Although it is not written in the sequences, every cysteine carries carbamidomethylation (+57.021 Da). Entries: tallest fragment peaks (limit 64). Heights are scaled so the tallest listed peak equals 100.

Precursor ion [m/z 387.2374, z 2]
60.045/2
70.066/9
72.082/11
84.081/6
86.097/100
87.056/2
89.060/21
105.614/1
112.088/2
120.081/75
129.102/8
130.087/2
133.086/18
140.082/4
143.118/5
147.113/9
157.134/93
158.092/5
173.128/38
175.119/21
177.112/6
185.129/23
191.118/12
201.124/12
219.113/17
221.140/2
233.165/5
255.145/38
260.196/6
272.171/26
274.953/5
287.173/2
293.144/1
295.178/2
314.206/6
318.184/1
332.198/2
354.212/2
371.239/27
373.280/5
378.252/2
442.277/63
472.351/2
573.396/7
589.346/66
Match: ALFAVPR
Probability: 95%
Mods: none
Molecular formula: C37H60N10O8
Precursor error: +0.9 ppm
Explained intensity: 77%
Bonds covered: 5 of 6
Observed mass: 772.460 Da
Ions assigned: {"86.097": "immonium L/I", "157.134": "a2", "120.081": "immonium F", "589.346": "y5", "442.277": "y4", "255.145": "y2-NH3", "371.239": "y3", "272.171": "y2", "185.129": "b2", "175.119": "y1", "219.113": "int. FA", "191.118": "int. FA-CO", "72.082": "immonium V", "70.066": "immonium P", "158.092": "y1-NH3", "295.178": "y5²⁺", "332.198": "b3", "112.088": "immonium R-NH3", "354.212": "y3-NH3", "318.184": "int. FAV"}

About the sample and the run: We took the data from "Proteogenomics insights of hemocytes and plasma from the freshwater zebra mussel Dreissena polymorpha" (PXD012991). The biological source of the sample is Dreissena polymorpha. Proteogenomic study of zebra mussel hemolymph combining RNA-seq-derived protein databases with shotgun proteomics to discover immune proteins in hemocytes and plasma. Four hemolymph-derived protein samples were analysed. Proteolysis: trypsin. Spectra from Q Exactive.